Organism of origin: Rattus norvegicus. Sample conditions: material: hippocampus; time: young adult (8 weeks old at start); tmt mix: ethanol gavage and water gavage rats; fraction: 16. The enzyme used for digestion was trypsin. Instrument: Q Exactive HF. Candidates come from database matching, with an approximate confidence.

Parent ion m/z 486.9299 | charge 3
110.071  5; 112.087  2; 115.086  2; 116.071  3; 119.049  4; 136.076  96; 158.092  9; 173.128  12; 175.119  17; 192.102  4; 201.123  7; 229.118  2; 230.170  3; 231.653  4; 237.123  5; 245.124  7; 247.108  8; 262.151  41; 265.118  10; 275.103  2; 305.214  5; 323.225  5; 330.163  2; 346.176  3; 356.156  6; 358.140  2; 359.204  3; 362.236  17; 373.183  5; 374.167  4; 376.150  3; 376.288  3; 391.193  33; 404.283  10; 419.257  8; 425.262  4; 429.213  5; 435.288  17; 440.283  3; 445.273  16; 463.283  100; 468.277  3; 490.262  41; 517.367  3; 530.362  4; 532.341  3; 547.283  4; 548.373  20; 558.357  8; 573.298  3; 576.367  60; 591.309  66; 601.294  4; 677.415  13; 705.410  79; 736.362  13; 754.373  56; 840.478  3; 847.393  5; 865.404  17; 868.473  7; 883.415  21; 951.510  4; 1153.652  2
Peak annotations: {"175.119": "y1 +R", "262.151": "y2 +S", "391.193": "y3 +E", "490.262": "y4 +V", "591.309": "y5 +T", "754.373": "y6 +Y", "883.415": "y7 +E", "362.236": "b1 +[+304.2071]-G", "463.283": "b2 +T", "576.367": "b3 +I", "705.410": "b4 +E", "868.473": "b5 +Y", "158.092": "y1-NH3", "245.124": "y2-NH3", "373.183": "y3-H2O", "374.167": "y3-NH3", "237.123": "y4-NH3++", "573.298": "y5-H2O", "736.362": "y6-H2O", "865.404": "y7-H2O", "445.273": "b2-H2O", "558.357": "b3-H2O", "951.510": "b6-H2O", "435.288": "a2", "548.373": "a3", "677.415": "a4", "840.478": "a5", "173.128": "internal TV-CO", "201.123": "internal TV", "229.118": "internal VE", "247.108": "internal YT-H2O", "265.118": "internal YT", "330.163": "internal TVE", "112.087": "imm R-NH3", "136.076": "imm Y", "305.214": "intact tag"}
Best candidate: [+304.2071]-GTIEYTVESR - 0.99
Modified residues: a TMTpro tag on the N-terminus
Monoisotopic mass: 1457.7687 Da
Mass error: -0.5 ppm
Intensity explained: 88%
Bonds covered: 9 of 9
From protein: Oxidation resistance protein 1 (Oxr1, Q4V8B0)
Observed mass: 1457.768 Da
Order not fixed by the main ion series: none